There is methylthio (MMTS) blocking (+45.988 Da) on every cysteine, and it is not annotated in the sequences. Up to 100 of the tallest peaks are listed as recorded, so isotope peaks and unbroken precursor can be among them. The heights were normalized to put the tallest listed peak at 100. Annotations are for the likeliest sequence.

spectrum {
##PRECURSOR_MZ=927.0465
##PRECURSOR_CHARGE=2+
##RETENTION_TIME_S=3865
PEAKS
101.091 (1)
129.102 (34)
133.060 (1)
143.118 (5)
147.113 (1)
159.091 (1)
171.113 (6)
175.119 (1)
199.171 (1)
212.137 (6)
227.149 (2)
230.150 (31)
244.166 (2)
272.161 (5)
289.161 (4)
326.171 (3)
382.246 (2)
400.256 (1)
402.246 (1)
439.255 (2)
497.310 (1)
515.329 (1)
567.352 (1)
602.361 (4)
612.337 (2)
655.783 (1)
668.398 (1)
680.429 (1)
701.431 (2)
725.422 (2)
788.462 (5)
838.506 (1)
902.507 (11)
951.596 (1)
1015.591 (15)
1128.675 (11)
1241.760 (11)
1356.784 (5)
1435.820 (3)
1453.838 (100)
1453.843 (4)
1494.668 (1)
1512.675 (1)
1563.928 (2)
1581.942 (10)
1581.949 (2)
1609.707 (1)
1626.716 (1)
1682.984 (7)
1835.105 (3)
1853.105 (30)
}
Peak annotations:
175.119  y_1 +R
289.161  y_3 +GG
402.246  y_4 +I
515.329  y_5 +L
602.361  y_6 +S
701.431  y_7 +V
788.462  y_8 +S
902.507  y_9 +N
1015.591  y_10 +L
1128.675  y_11 +L
1241.760  y_12 +L
1356.784  y_13 +D
1453.838  y_14 +P
1581.942  y_15 +K
1682.984  y_16 +T
171.113  b_2 +AV
272.161  b_3 +T
400.256  b_4 +K
497.310  b_5 +P
612.337  b_6 +D
725.422  b_7 +L
838.506  b_8 +L
951.596  b_9 +L
1435.820  y_14-H2O
1563.928  y_15-H2O
382.246  b_4-H2O
143.118  a_2
244.166  a_3
212.137  int. TK-H2O
230.150  int. TK
326.171  int. PDL
439.255  int. PDLL
Proposed sequence: AVTKPDLLLNSVSLIGGR (0.99)
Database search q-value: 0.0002
From protein: Zona pellucida sperm-binding protein 4 (ZP4, A0AAD8G097)
Location: 228-245
Precursor neutral mass: 1852.078 Da
Order not fixed by the main ion series: A1-V2

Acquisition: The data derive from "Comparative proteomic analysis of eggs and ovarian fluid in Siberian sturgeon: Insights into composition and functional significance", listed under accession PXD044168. Species: Acipenser baerii. Digested with trypsin. The peptides were measured on Orbitrap Exploris 480.